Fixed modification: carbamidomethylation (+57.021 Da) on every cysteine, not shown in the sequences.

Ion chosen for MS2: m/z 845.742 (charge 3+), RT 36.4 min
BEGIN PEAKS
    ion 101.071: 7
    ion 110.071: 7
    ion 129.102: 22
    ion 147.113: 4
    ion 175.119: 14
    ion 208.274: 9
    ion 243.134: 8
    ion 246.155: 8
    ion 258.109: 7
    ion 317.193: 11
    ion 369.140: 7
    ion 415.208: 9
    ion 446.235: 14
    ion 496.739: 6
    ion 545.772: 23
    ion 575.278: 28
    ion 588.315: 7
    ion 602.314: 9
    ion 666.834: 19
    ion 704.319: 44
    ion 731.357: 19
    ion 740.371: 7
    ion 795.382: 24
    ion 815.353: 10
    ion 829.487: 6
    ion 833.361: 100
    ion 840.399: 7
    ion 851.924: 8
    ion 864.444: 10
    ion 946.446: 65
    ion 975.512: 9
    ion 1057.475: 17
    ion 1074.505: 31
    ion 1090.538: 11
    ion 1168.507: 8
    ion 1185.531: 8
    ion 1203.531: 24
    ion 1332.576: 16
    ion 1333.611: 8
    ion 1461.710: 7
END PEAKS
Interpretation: KKM(+15.99)AQQMLDLEEQLEEEEAAR [50%]; or KKMAQQM(+15.99)LDLEEQLEEEEAAR [45%]
The fragments leave the site open.
Protein: Myosin-11 (MYH11, P35749) | Position in protein: 946-966
Peak identities, taking the likeliest candidate: Imm-Q at 101.071; b2 2+ at 129.102; y1 at 175.119; int LE at 243.134; y2 at 246.155; int EQ at 258.109; y3 at 317.193; y4 at 446.235; b9 2+ at 545.772; y5 at 575.278; b10 2+ at 602.314; b11 2+ at 666.834; y6 at 704.319; b12 2+ at 731.357; b13 2+ at 795.382; y7-H2O at 815.353; y7 at 833.361; b14 2+ at 851.924; y8 at 946.446; b8 at 975.512; y9-NH3 at 1057.475; y9 at 1074.505; b9 at 1090.538; y10-H2O at 1185.531; b12 at 1461.710

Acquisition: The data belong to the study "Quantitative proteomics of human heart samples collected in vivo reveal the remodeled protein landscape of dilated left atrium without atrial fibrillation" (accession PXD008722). Species of origin: Homo sapiens. Sample details: material: right atrium biopsy; clinical group: mitral valve regurgitation; fraction: 6. Protease: trypsin. The fragmentation method was HCD, and the measurements were made on Q Exactive.